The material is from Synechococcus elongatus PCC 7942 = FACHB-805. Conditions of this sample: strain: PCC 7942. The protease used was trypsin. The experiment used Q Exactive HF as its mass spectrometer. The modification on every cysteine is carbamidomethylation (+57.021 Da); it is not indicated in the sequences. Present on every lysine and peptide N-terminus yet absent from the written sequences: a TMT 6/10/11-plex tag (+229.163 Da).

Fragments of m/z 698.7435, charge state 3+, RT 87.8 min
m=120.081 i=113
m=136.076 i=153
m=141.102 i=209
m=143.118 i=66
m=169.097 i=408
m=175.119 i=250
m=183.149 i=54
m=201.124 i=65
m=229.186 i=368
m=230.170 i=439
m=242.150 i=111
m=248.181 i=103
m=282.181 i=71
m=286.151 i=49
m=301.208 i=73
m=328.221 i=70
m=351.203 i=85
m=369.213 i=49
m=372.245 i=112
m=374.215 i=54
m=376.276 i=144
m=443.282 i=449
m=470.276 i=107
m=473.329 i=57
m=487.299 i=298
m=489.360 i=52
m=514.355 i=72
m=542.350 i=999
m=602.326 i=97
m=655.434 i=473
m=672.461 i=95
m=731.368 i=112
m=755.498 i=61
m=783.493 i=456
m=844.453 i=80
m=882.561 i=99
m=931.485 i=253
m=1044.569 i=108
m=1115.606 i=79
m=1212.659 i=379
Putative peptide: AAAVLQVPAISLEDLAQR
Reliability: 99%
Not ruled out: none
Modifications: only the fixed ones
Molecular formula: C90[13C]4H161N24[15N]O28
Theoretical neutral mass: 2093.2047 Da
Mass error: +1.9 ppm
Share of listed intensity explained: 82%
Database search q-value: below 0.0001
Observed mass: 2093.209 Da
Peak assignments: 542.350 b4+, 655.434 b5+, 783.493 b6+, 443.282 b3+, 230.170 whole tag, 169.097 PA internal, 1212.659 y11+, 487.299 y4+, 931.485 y8+, 175.119 y1+, 141.102 PA-CO internal, 731.368 y6+, 372.245 b2+, 242.150 LQ internal, 1044.569 y9+, 470.276 y4-NH3+, 882.561 b7+, 602.326 y5+, 844.453 y7+, 1115.606 y10+, 301.208 b1+, 514.355 a4+, 282.181 PAI internal, 201.124 IS internal, 755.498 a6+, 374.215 y3+, 369.213 PAIS internal, 286.151 y2-NH3+